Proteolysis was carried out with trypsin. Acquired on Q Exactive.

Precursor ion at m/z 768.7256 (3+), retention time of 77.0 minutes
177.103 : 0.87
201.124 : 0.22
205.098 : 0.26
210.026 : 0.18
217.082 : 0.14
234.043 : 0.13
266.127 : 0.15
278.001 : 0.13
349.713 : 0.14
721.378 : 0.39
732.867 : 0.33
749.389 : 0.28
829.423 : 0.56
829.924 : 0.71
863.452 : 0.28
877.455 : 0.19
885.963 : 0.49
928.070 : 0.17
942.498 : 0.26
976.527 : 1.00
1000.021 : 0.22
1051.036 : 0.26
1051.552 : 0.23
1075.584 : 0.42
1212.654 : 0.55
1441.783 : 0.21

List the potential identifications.
GFTDLLSETGAHVLNSWLSTR - firm

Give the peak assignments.
- 177.103: a2
- 201.124: internal-LS
- 205.098: b2
- 217.082: internal-TD
- 266.127: internal-GAH
- 721.378: b14(2+)
- 749.389: y6
- 829.423: y15(2+)
- 829.924: y15(2+) 13C
- 863.452: y7
- 877.455: y16-17(2+)
- 885.963: y16(2+)
- 942.498: y17(2+)
- 976.527: y8
- 1000.021: y18(2+)
- 1075.584: y9
- 1212.654: y10
- 1441.783: y13

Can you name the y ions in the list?
y6, y7, y8, y9, y10, y13, y15, y16, y17 and y18.

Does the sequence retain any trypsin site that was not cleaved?
None.

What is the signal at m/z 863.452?
The ion observed at m/z 863.452 is y7. It represents the last 7 residues (NSWLSTR), charge 1+.

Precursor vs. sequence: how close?
The calculated value is m/z 768.7255, and the resulting error is +0.2 ppm.